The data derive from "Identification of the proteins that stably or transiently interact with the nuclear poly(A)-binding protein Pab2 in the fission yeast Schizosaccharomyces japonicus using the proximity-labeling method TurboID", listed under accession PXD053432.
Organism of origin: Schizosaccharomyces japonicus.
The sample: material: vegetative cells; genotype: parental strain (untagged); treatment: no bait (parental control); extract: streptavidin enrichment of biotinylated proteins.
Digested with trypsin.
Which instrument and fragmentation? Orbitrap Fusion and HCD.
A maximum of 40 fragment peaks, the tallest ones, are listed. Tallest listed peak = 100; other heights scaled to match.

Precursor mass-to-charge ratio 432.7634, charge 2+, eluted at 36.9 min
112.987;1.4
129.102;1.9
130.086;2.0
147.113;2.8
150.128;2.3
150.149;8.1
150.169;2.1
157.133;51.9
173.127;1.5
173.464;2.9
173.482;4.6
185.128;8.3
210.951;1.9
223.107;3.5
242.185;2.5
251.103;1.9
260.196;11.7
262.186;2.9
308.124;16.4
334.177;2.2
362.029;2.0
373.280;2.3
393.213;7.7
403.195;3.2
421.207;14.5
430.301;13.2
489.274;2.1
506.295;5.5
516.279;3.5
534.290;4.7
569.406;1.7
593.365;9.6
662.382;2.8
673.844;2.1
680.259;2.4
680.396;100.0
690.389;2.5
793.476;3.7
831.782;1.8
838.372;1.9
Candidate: AISYGLLK - 0.99
PTMs: none
Molecular formula: C41H69N9O11
Theoretical neutral mass: 863.5117 Da
Bond coverage: 7 of 7
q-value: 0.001
Taxon: Schizosaccharomyces japonicus
Precursor neutral mass: 863.512 Da
Residues whose order the peaks leave open: none
Matched peaks: 129.102 is y1-H2O; 130.086 is y1-NH3; 147.113 is y1; 157.133 is a2; 185.128 is b2; 223.107 is SY-CO internal; 242.185 is y2-H2O; 251.103 is SY internal; 260.196 is y2; 308.124 is SYG internal; 334.177 is YGL internal; 373.280 is y3; 421.207 is ISYG internal; 430.301 is y4; 593.365 is y5; 662.382 is y6-H2O; 680.396 is y6; 793.476 is y7